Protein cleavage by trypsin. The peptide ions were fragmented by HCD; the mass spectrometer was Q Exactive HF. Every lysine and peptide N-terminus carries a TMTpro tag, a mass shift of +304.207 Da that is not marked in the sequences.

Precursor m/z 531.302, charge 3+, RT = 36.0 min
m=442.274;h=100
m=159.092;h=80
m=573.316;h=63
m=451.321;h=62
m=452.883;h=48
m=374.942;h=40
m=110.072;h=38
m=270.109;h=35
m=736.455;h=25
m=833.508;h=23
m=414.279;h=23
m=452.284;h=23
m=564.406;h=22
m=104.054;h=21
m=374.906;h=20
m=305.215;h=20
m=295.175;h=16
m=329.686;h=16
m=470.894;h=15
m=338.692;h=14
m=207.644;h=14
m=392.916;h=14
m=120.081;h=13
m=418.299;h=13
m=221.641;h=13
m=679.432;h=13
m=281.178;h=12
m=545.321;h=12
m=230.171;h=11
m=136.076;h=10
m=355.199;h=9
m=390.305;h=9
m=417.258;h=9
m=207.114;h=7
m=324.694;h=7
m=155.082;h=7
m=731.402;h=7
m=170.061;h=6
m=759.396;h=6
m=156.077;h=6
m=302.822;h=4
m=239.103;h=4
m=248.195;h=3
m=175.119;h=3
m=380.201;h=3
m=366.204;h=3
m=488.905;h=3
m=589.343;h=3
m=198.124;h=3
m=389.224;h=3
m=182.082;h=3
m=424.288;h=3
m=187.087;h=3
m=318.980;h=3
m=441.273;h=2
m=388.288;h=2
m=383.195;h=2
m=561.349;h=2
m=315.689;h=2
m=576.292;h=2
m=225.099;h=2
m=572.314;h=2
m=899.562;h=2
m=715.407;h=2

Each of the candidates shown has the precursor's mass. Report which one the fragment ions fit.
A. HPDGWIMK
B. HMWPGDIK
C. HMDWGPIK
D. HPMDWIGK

Best fit: B
b and y ions with a match: 4 for A, 11 for B, 5 for C and 3 for D.

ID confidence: secure, 99%
Interpreted peaks:
imm(M): 104.054
imm(H): 110.072
internal-PG: 155.082
imm(W): 159.092
b1++: 221.641
internal-PGD: 270.109
whole tag: 305.215
b3++: 380.201
internal-PGDI: 383.195
a1: 414.279
y5++: 417.258
b1: 442.274
y1: 451.321
a2: 545.321
y2: 564.406
b2: 573.316
y3: 679.432
a3: 731.402
y4: 736.455
b3: 759.396
y5: 833.508